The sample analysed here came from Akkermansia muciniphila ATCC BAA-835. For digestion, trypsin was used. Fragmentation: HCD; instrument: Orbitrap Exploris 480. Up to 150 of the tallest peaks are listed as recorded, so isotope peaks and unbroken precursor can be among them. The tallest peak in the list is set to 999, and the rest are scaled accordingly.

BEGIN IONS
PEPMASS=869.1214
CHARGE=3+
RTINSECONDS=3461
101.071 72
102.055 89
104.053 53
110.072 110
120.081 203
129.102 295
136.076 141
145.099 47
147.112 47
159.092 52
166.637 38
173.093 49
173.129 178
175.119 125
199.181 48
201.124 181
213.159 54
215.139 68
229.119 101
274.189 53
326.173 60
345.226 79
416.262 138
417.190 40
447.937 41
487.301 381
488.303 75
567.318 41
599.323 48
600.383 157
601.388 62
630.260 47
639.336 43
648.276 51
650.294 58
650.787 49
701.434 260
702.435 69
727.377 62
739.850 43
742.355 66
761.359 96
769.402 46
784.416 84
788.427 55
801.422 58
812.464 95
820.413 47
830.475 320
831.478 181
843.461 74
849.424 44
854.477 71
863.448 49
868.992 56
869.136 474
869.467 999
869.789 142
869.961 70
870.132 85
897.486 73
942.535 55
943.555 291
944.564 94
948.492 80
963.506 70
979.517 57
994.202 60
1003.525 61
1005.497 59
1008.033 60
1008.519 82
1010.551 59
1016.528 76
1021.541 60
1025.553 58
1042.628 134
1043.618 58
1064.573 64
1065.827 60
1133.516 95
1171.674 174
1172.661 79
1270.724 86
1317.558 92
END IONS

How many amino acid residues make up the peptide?
It contains 24 residues.

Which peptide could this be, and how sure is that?
SITDQCIGWETTVEVLETLAAAVR
Confidence in the match: good, 90%

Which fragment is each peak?
101.07 [immonium Q]; 102.06 [immonium E]; 159.09 [immonium W]; 173.13 [a2]; 175.12 [y1]; 201.12 [b2]; 213.16 [int(VL)]; 215.14 [int(IT)]; 229.12 [int(VE)]; 274.19 [y2]; 345.23 [y3]; 416.26 [y4]; 487.30 [y5]; 488.30 [y5 iso1]; 600.38 [y6]; 601.39 [y6 iso1]; 630.26 [b6-H2O]; 648.28 [b6]; 701.43 [y7]; 702.44 [y7 iso1]; 761.36 [b7]; 812.46 [y8-H2O]; 830.48 [y8]; 831.48 [y8 iso1]; 863.45 [p-NH3+++]; 943.56 [y9]; 944.56 [y9 iso1]; 1042.63 [y10]; 1171.67 [y11]; 1270.72 [y12]

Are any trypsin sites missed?
Zero missed sites.